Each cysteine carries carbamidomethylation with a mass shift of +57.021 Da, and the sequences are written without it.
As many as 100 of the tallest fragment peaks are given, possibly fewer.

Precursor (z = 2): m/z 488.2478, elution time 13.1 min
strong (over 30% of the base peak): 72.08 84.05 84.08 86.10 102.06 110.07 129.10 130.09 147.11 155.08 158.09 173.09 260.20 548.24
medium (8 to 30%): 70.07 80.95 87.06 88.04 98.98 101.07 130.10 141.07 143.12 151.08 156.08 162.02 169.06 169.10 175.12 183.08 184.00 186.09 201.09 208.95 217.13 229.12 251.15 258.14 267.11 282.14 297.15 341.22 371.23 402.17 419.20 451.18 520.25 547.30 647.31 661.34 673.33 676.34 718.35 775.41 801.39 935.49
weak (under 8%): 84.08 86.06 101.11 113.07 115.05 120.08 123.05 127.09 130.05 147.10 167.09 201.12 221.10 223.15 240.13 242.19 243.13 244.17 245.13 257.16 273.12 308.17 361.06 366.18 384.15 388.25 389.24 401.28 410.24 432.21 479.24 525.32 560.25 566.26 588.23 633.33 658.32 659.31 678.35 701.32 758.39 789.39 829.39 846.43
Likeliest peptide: EAVEHLQK and a sodium ion in place of a proton (+21.982 Da), position not fixed by the fragments
Confidence: 0.90
Protein match: Apolipoprotein A-IV (APOA4, P06727); Location: 44-51; Precursor neutral mass: 974.481 Da
Assigned peaks: [(72.08, "Imm-V"), (84.05, "Imm-E-H2O"), (84.08, "Imm-K-NH3"), (86.10, "Imm-L/I"), (101.07, "Imm-Q"), (101.11, "Imm-K"), (102.06, "a1"), (110.07, "Imm-H"), (129.10, "y1-H2O"), (130.09, "y1-NH3"), (147.11, "y1"), (173.09, "a2"), (183.08, "b2-H2O"), (201.09, "b2"), (257.16, "y2-H2O"), (258.14, "y2-NH3"), (282.14, "b3-H2O"), (371.23, "y3-NH3"), (388.25, "y3"), (451.18, "b4"), (479.24, "prec-H2O^2+"), (525.32, "y4"), (588.23, "b5"), (658.32, "y5-H2O"), (659.31, "y5-NH3"), (673.33, "a6"), (676.34, "y5"), (701.32, "b6"), (758.39, "y6-NH3"), (775.41, "y6"), (801.39, "a7"), (829.39, "b7"), (846.43, "y7")]

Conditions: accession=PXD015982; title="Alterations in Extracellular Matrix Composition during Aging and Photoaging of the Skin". Taxonomy: Homo sapiens. Sample details: material: skin, forearm (sun-exposed); extract: cellular fraction (NaCl/CHAPS). The protease used was trypsin. Recorded on LTQ Orbitrap Velos.